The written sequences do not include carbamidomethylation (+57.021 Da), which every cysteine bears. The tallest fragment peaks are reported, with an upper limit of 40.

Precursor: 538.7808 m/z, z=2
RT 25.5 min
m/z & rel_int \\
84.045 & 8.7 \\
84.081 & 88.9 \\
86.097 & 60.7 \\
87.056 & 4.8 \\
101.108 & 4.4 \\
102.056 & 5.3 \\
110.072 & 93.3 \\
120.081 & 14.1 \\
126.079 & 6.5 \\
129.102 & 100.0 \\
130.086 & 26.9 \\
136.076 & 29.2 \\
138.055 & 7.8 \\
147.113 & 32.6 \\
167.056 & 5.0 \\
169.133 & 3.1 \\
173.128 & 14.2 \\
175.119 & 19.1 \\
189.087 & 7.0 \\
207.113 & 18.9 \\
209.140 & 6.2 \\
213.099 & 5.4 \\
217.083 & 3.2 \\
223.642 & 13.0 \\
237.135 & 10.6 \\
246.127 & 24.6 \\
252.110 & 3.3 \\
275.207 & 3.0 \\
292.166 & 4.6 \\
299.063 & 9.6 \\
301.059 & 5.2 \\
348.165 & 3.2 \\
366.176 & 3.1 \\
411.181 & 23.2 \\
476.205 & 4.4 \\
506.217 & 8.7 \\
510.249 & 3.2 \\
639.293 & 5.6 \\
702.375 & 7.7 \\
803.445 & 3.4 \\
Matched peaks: 147.113 (y1 +K) | 275.207 (y2 +K) | 803.445 (y6) | 411.181 (b3 +CLH) | 510.249 (b4 +V) | 639.293 (b5 +E) | 129.102 (y1-H2O) | 130.086 (y1-NH3) | 246.127 (a2) | 209.140 (internal HV-CO) | 237.135 (internal HV) | 292.166 (internal YK) | 348.165 (internal HVE-H2O) | 366.176 (internal HVE) | 84.045 (imm. E-H2O) | 84.081 (imm. K-NH3) | 86.097 (imm. L/I) | 101.108 (imm. K) | 102.056 (imm. E) | 110.072 (imm. H) | 136.076 (imm. Y)
First choice: CLHVEYKK
Certainty: confident
Modifications: only the fixed ones
Formula: C48H77N13O13S
Theoretical neutral mass: 1075.5485 Da
Cleavages seen: 6 of 7

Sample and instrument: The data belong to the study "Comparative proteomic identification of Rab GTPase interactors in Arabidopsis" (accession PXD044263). Species: Arabidopsis thaliana. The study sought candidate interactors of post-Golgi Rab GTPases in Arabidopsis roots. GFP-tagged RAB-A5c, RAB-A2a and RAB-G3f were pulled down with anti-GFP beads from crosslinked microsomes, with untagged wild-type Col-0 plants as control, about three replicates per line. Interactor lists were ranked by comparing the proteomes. Recorded for this sample: strain: Col-0; material: roots; treatment: naphthyl acetic acid; dose: 5 µM; time: 3 days after treatment (17 days growth); medium: 0.3x Murashige and Skoog, 1% sucrose, liquid; extract: anti-GFP co-immunoprecipitation of crosslinked microsomes. The digest was prepared with trypsin. Run on Q Exactive.